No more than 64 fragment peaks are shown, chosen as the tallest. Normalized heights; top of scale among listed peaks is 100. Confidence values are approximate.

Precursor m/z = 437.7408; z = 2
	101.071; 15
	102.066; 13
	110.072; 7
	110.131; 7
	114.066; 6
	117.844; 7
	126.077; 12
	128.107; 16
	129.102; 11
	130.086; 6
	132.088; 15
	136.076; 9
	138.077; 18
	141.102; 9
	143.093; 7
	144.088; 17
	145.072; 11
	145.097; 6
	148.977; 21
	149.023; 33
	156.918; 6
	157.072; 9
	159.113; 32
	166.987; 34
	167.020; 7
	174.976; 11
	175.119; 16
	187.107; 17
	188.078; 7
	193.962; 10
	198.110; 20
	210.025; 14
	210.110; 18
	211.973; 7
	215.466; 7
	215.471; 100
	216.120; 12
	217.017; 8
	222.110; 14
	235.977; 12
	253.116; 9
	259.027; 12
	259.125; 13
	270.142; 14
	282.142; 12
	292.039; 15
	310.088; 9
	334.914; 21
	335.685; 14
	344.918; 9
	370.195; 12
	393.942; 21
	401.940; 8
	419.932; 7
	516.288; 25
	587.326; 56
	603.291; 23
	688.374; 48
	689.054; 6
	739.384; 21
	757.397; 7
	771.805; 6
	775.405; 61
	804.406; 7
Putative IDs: {"VSTANNLR": "high, 99%"}
Mods: none; Calculated mass: 873.4668 Da; Precursor mass error: +0.2 ppm; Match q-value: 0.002; Source protein: Glycogen phosphorylase (glgP, P73511); Neutral mass: 873.467 Da
Ion assignments: 775.41: y7, 587.33: y5, 688.37: y6, 159.11: a2, 516.29: y4, 187.11: b2, 175.12: y1, 270.14: b3-H2O, 335.69: y6-H2O++, 757.40: y7-H2O

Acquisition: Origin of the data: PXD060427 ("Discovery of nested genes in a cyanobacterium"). Taxonomy: Synechocystis sp. PCC 6803. Peptides were generated by digestion with trypsin. Instrument for these spectra: Q Exactive HF. Processing: isotope clusters collapsed and converted to charge 1; other peaks left as measured.